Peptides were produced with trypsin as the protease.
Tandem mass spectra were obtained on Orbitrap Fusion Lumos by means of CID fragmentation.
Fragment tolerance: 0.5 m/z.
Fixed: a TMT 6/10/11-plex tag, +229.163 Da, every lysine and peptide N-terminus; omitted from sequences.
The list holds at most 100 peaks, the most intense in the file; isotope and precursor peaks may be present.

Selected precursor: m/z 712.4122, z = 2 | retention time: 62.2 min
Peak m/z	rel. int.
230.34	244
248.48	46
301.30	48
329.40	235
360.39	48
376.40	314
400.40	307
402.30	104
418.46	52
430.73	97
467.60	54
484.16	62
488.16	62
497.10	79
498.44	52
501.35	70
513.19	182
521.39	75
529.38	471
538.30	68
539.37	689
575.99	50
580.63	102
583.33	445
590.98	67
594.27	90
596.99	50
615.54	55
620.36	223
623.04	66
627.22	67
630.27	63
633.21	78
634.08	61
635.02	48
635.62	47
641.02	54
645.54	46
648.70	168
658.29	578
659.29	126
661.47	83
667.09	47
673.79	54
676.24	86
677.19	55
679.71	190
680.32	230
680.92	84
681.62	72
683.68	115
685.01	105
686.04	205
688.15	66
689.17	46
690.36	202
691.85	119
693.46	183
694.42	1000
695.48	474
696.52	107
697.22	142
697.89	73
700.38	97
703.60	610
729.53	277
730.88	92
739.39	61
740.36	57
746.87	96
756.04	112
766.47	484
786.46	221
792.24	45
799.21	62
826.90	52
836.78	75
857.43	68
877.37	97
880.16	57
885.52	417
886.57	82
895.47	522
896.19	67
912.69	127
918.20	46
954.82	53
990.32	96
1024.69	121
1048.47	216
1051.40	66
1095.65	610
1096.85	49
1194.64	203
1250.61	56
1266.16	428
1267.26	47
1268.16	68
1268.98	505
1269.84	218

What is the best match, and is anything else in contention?
VAEEAGVYK
Est. probability: 99%

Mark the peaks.
301.30 = a1 | 329.40 = b1 | 376.40 = y1 | 400.40 = b2 | 501.35 = a3 | 521.39 = y2-H2O | 529.38 = b3 | 539.37 = y2 | 620.36 = y3-H2O | 658.29 = b4 | 659.29 = b4 M+1 | 695.48 = y4 | 696.52 = y4 M+1 | 703.60 = p-H2O++ | 729.53 = b5 | 766.47 = y5 | 786.46 = b6 | 885.52 = b7 | 886.57 = b7 M+1 | 895.47 = y6 | 1024.69 = y7 | 1048.47 = b8 | 1095.65 = y8

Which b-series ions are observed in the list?
b1, b2, b3, b4, b5, b6, b7 and b8.

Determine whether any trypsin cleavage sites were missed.
It has none.

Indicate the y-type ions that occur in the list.
y1, y2, y4, y5, y6, y7 and y8.